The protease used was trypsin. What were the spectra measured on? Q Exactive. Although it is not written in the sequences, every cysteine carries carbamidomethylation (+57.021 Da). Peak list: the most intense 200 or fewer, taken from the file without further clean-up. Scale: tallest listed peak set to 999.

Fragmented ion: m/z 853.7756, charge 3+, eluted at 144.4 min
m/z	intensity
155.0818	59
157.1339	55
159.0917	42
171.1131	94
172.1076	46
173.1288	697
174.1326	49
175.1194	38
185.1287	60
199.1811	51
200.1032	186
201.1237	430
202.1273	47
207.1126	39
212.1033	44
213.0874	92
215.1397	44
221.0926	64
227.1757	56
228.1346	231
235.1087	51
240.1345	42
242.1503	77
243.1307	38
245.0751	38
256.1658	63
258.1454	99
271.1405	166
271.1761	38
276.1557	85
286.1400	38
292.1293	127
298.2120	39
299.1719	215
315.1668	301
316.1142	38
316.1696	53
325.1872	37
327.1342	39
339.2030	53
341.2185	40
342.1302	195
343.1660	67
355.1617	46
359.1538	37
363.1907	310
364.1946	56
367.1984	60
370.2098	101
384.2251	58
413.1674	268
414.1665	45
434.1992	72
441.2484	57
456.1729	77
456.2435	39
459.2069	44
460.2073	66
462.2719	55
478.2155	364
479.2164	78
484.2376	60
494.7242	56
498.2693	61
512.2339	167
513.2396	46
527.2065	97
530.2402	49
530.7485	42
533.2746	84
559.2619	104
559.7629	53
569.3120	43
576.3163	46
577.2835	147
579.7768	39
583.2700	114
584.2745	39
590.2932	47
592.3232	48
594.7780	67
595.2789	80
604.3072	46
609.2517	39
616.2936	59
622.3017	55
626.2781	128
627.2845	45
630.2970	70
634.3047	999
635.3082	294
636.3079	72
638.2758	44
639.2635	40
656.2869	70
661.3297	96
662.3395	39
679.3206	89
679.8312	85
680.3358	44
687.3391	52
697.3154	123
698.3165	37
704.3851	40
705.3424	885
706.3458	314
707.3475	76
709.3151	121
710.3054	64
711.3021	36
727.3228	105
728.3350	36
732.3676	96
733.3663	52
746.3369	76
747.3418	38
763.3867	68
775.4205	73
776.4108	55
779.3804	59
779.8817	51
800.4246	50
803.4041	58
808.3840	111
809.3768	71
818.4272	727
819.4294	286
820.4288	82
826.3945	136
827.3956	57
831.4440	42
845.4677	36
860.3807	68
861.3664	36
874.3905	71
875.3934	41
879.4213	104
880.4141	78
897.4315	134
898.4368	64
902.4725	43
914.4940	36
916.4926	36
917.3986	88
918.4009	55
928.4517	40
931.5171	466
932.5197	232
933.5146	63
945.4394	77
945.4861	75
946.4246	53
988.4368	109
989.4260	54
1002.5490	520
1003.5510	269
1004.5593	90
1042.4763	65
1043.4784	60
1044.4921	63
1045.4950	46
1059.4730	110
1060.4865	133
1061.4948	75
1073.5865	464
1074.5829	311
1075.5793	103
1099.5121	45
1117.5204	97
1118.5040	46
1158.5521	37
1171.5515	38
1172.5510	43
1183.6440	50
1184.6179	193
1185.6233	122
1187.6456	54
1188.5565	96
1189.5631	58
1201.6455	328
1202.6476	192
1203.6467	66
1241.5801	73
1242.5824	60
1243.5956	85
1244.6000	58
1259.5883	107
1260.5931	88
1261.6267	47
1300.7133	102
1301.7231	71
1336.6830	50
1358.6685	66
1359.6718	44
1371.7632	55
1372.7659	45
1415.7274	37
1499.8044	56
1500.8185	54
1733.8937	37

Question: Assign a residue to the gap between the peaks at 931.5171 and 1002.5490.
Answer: The gap comes to 71.0319. The residue that fits is alanine (A), residue mass 71.0371.

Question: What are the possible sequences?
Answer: SINPDEAVAYGAAVQAAILAGVDSEK
Chance of being right: 99%

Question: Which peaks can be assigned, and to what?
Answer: {"276.1557": "y2+", "363.1907": "y3+", "478.2155": "y4+", "577.2835": "y5+", "634.3047": "y6+", "705.3424": "y7+", "818.4272": "y8+", "931.5171": "y9+", "1002.5490": "y10+", "1073.5865": "y11+", "1201.6455": "y12+", "1300.7133": "y13+", "1499.8044": "y16+", "201.1237": "b2+", "315.1668": "b3+", "656.2869": "b6+", "727.3228": "b7+", "826.3945": "b8+", "897.4315": "b9+", "1060.4865": "b10+", "1117.5204": "b11+", "1188.5565": "b12+", "1259.5883": "b13+", "1358.6685": "b14+", "258.1454": "y2-H2O+", "460.2073": "y4-H2O+", "616.2936": "y6-H2O+", "1183.6440": "y12-H2O+", "1184.6179": "y12-NH3+", "592.3232": "y12-H2O++", "638.2758": "b6-H2O+", "639.2635": "b6-NH3+", "709.3151": "b7-H2O+", "710.3054": "b7-NH3+", "808.3840": "b8-H2O+", "809.3768": "b8-NH3+", "879.4213": "b9-H2O+", "1042.4763": "b10-H2O+", "1099.5121": "b11-H2O+", "1241.5801": "b13-H2O+", "173.1288": "a2+", "157.1339": "internal-AI-CO", "171.1131": "internal-AV", "172.1076": "internal-QA-CO", "185.1287": "internal-AI", "199.1811": "internal-IL-CO", "200.1032": "internal-QA", "207.1126": "internal-AY-CO", "212.1033": "internal-NP", "213.0874": "internal-PD", "221.0926": "internal-YG", "227.1757": "internal-IL", "228.1346": "internal-IN", "235.1087": "internal-AY", "242.1503": "internal-AVA", "245.0751": "internal-DE", "256.1658": "internal-AAI", "271.1405": "internal-QAA", "292.1293": "internal-AYG", "298.2120": "internal-AIL", "299.1719": "internal-AVQ", "316.1142": "internal-DEA", "325.1872": "internal-INP", "341.2185": "internal-LAGV", "342.1302": "internal-PDE", "359.1538": "internal-GVDS", "370.2098": "internal-AAVQ", "384.2251": "internal-QAAI", "413.1674": "internal-PDEA", "456.1729": "internal-NPDE", "512.2339": "internal-PDEAV", "583.2700": "internal-PDEAVA", "174.1326": "a2+ 13C", "202.1273": "b2+ 13C", "316.1696": "b3+ 13C", "364.1946": "y3+ 13C", "414.1665": "internal-PDEA 13C", "479.2164": "y4+ 13C", "513.2396": "internal-PDEAV 13C", "584.2745": "internal-PDEAVA 13C", "635.3082": "y6+ 13C", "636.3079": "y6+ 13C2", "706.3458": "y7+ 13C", "707.3475": "y7+ 13C2", "819.4294": "y8+ 13C", "820.4288": "y8+ 13C2", "827.3956": "b8+ 13C", "898.4368": "b9+ 13C", "932.5197": "y9+ 13C", "1003.5510": "y10+ 13C", "1004.5593": "y10+ 13C2", "1043.4784": "b10-H2O+ 13C", "1061.4948": "b10+ 13C", "1074.5829": "y11+ 13C", "1075.5793": "y11+ 13C2", "1185.6233": "y12-NH3+ 13C", "1189.5631": "b12+ 13C", "1202.6476": "y12+ 13C", "1203.6467": "y12+ 13C2", "1242.5824": "b13-H2O+ 13C", "1243.5956": "b13-H2O+ 13C2", "1244.6000": "b13-H2O+ 13C3", "1260.5931": "b13+ 13C", "1301.7231": "y13+ 13C", "1359.6718": "b14+ 13C", "1500.8185": "y16+ 13C"}

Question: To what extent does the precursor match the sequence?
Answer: By calculation the m/z is 853.7694, which means an error of +7.2 ppm.

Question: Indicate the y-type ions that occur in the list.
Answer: y2, y3, y4, y5, y6, y7, y8, y9, y10, y11, y12, y13 and y16.